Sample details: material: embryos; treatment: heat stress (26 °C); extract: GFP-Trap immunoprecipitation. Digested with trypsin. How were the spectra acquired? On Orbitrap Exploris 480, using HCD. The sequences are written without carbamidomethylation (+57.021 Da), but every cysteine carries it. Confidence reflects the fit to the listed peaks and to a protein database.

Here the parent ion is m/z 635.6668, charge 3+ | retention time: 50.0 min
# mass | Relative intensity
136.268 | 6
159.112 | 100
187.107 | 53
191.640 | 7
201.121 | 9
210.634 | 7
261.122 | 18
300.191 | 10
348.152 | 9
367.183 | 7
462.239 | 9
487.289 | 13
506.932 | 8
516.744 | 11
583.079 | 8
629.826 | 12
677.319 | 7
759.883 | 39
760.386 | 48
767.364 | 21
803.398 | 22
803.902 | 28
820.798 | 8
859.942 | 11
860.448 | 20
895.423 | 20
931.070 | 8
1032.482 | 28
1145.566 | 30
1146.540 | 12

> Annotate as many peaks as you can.
m/z 159.11: a2
m/z 187.11: b2
m/z 201.12: internal-LS
m/z 261.12: internal-PY
m/z 300.19: b3
m/z 348.15: internal-SPY
m/z 487.29: internal-PYIL
m/z 516.74: y9++
m/z 629.83: y11++
m/z 759.88: y13++
m/z 760.39: y13++ isotope
m/z 767.36: y7
m/z 803.40: y14++
m/z 803.90: y14++ isotope
m/z 859.94: y15++
m/z 860.45: y15++ isotope
m/z 895.42: y8
m/z 1032.48: y9
m/z 1145.57: y10

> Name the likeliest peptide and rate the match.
{"SVLSPYILHQFATDSAR": "99%"}

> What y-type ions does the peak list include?
y7, y8, y9, y10, y11, y13, y14 and y15.